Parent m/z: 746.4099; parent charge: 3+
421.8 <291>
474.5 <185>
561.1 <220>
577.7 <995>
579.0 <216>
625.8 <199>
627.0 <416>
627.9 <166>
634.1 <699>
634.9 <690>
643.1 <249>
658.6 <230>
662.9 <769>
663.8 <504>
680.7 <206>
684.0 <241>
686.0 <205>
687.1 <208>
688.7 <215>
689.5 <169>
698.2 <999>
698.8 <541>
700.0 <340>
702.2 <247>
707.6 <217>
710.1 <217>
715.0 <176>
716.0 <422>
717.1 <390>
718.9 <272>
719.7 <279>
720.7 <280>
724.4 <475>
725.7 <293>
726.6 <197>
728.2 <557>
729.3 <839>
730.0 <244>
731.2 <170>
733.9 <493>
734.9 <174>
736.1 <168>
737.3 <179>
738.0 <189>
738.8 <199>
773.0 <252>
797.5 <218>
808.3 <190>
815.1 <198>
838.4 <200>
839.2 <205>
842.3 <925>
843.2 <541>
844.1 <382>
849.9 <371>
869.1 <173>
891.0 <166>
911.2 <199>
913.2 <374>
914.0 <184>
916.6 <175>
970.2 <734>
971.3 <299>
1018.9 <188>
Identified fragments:
y5+ 561.1
y8+ +PLA 842.3
y9+ +A 913.2
y10+ +G 970.2
y18++ 891.0
b6+ 643.1
b11++ 577.7
b12++ +L 634.1
b13++ +G 662.9
b14++ +A 698.2
y8+ isotope 843.2
y10+ isotope 971.3
Candidate: QLNTDAGILEVLGAPLAGTDLR (0.90)
Modifications: none
Molecular formula: C97H165N27O33
Precursor error: +0.7 ppm
Cleavages seen: 7 of 21
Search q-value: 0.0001

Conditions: Protease for the digest: trypsin. Note that fragmentation was by CID. MS2 resolution: low (0.5 m/z tolerance).